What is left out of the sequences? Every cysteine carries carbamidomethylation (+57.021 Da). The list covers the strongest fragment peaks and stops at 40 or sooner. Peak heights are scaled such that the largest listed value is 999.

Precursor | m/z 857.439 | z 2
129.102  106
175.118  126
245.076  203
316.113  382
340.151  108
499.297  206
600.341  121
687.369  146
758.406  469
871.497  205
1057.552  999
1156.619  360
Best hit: ELDEAVGEIASTPLNR (confidence 99%)
Elemental formula: C72H120N20O28; Theoretical neutral mass: 1712.8581 Da; Matched intensity: 97%; Bond coverage: 8 of 15; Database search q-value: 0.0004
Peak annotations: {"y1 +R": 175.118, "y4 +PLN": 499.297, "y5 +T": 600.341, "y6 +S": 687.369, "y7 +A": 758.406, "y8 +I": 871.497, "y10 +GE": 1057.552, "y11 +V": 1156.619, "b3-H2O": 340.151, "DE internal": 245.076, "DEA internal": 316.113}

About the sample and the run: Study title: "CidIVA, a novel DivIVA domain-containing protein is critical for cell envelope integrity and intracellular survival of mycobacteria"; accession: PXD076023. The study examines the function of DivIVA-domain proteins of Mycobacterium smegmatis, here the interaction partners of Msm5083 in lipid biogenesis. Anti-FLAG immunoprecipitates from a strain expressing 3XFLAG-tagged Msm5083 and from a control strain carrying the empty 3XFLAG vector, both grown 12 h, were compared in four biological replicates each. Sample details: organism: Mycobacterium smegmatis; material: cell lysate immunoprecipitate; treatment: anti-FLAG pull-down; time: 12 h growth. The digest was prepared with trypsin. Acquired on orbitrap with HCD.